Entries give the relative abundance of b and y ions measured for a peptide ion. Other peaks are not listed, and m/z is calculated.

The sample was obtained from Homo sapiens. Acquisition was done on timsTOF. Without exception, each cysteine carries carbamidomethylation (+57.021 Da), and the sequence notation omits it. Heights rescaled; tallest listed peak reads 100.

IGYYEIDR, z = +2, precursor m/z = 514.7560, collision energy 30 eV
(290.146,56) "y(2)"
(334.176,71) "b(3)"
(403.230,46) "y(3)"
(532.273,78) "y(4)"
(626.282,20) "b(5)"
(695.336,74) "y(5)"
(739.366,100) "b(6)"
(858.399,23) "y(6)"
(915.421,64) "y(7)"

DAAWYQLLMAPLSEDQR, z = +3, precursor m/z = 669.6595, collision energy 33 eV
(418.204,99) "y(3)"
(422.712,82) "y(7)(2+)"
(458.230,36) "y(8)(2+)"
(607.251,36) "b(5)"
(634.279,82) "y(5)"
(735.310,64) "b(6)"
(747.363,54) "y(6)"
(844.416,100) "y(7)"
(848.394,55) "b(7)"
(915.453,36) "y(8)"
(961.478,43) "b(8)"
(1046.494,45) "y(9)"
(1272.662,36) "y(11)"

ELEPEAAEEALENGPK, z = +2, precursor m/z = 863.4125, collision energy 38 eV
(243.134,100) "b(2)"
(301.187,58) "y(3)"
(372.177,63) "b(3)"
(657.357,19) "y(6)"
(669.309,56) "b(6)"
(728.394,45) "y(7)"
(740.346,64) "b(7)"
(857.436,51) "y(8)"
(986.479,29) "y(9)"
(1057.516,93) "y(10)"
(1128.553,34) "y(11)"
(1182.552,36) "b(11)"
(1311.595,25) "b(12)"
(1354.649,40) "y(13)"
(1483.691,30) "y(14)"

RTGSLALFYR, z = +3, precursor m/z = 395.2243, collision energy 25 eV
(293.669,44) "b(6)(2+)"
(335.190,19) "y(5)(2+)"
(485.251,37) "y(3)"
(586.331,82) "b(6)"
(598.335,23) "y(4)"
(699.415,100) "b(7)"